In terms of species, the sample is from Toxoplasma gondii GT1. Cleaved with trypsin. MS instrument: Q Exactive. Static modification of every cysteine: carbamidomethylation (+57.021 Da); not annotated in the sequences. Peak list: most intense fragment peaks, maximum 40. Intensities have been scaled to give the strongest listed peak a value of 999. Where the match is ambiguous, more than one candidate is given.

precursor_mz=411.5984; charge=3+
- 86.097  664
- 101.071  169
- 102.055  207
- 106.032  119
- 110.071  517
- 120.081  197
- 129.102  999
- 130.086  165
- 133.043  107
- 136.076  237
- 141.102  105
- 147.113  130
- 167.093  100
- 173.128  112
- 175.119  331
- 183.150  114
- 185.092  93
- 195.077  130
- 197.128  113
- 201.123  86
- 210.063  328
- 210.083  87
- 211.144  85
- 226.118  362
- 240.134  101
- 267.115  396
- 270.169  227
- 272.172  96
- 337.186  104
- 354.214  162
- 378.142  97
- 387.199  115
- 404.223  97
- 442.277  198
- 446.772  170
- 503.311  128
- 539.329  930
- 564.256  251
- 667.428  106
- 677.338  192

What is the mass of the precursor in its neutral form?
The value is 1231.773 Da, the product of (m/z − 1.00728) and 3.

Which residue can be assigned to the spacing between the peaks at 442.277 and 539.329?
Difference 97.052, in line with proline (P) (residue mass 97.053).

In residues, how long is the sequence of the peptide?
It contains 11 residues.

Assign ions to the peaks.
175.119 [y1]; 272.172 [y2]; 442.277 [y4]; 539.329 [y5]; 270.169 [y5²⁺]; 667.428 [y6]; 446.772 [y8²⁺]; 503.311 [y9²⁺]; 354.214 [y3-NH3]; 211.144 [b2-NH3]; 86.097 [immonium L/I]; 101.071 [immonium Q]

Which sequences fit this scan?
KVLPQKPAVPR
Est. probability: 99%
Competing matches: none in contention

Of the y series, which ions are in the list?
y1, y2, y4, y5, y6, y8 and y9.